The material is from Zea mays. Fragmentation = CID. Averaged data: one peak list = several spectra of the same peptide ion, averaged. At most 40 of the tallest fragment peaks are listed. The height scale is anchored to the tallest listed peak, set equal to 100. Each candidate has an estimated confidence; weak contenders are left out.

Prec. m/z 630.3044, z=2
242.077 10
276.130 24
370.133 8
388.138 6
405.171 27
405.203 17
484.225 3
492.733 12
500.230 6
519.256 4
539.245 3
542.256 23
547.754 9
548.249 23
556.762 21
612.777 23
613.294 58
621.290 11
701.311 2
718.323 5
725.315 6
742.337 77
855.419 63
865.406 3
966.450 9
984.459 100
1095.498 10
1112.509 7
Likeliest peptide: FQELEAHTER [0.99]
Formula: C54H82N16O19
Order not shown by the fragments: T8-R10
Ions assigned: 276.130 [b2] | 405.171 [b3] | 405.203 [y3] | 484.225 [y8-NH3²⁺] | 492.733 [y8²⁺] | 500.230 [internal QELE] | 542.256 [y4] | 547.754 [y9-H2O²⁺] | 548.249 [y9-NH3²⁺] | 556.762 [y9²⁺] | 613.294 [y5] | 621.290 [precursor-H2O²⁺] | 718.323 [b6] | 725.315 [y6-NH3] | 742.337 [y6] | 966.450 [y8-H2O] | 984.459 [y8] | 1095.498 [y9-NH3] | 1112.509 [y9]